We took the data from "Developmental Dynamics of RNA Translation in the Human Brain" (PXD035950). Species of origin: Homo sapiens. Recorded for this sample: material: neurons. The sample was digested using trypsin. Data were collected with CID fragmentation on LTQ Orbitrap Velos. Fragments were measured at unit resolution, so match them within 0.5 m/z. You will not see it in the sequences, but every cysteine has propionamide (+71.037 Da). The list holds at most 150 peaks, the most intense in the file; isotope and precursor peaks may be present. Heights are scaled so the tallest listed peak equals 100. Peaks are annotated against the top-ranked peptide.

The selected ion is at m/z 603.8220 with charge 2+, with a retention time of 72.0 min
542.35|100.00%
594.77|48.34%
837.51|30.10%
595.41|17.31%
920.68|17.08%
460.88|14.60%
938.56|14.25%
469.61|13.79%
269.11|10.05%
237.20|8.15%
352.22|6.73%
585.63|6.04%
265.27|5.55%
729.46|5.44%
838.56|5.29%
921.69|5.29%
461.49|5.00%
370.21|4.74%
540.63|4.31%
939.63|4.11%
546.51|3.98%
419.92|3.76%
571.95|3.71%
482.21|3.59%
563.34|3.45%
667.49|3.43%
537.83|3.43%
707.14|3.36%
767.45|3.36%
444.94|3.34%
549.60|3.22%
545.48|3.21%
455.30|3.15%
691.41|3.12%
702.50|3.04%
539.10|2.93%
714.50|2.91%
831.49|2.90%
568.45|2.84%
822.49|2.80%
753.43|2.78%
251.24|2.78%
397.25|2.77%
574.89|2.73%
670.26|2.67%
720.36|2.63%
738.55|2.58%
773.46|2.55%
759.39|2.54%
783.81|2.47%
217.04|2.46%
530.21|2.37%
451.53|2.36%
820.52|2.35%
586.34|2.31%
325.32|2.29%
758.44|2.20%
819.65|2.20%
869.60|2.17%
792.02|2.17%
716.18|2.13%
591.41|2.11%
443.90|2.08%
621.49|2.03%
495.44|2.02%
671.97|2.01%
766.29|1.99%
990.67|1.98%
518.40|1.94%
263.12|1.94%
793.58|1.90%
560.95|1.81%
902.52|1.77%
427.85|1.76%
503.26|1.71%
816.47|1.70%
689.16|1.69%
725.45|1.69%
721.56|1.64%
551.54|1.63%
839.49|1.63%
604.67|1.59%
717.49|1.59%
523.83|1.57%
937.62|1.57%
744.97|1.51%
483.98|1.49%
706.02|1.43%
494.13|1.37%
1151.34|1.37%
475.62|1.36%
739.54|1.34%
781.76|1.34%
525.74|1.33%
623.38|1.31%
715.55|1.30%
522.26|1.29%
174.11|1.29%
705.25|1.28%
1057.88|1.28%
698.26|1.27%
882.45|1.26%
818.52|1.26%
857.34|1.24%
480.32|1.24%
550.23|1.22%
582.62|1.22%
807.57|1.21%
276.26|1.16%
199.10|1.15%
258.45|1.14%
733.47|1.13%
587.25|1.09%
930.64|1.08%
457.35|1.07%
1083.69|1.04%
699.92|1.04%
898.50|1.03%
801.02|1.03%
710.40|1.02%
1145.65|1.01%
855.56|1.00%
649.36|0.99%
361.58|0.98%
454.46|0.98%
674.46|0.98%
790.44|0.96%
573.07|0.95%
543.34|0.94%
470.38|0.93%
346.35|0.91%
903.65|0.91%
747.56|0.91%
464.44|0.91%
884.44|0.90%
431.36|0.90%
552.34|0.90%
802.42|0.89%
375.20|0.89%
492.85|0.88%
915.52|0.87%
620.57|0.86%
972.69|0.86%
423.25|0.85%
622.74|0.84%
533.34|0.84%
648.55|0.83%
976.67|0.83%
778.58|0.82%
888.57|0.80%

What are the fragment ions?
594.77 -> parent-H2O^2, 837.51 -> b9, 920.68 -> b10-H2O, 938.56 -> b10, 269.11 -> y2, 352.22 -> y3-H2O, 838.56 -> b9 iso1, 921.69 -> b10-H2O iso1, 370.21 -> y3, 939.63 -> b10 iso1, 667.49 -> b7, 720.36 -> b8-H2O, 738.55 -> b8, 820.52 -> b9-NH3, 739.54 -> b8 iso1

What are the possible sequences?
TPALVNAAVTYS - 0.99

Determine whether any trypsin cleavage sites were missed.
No.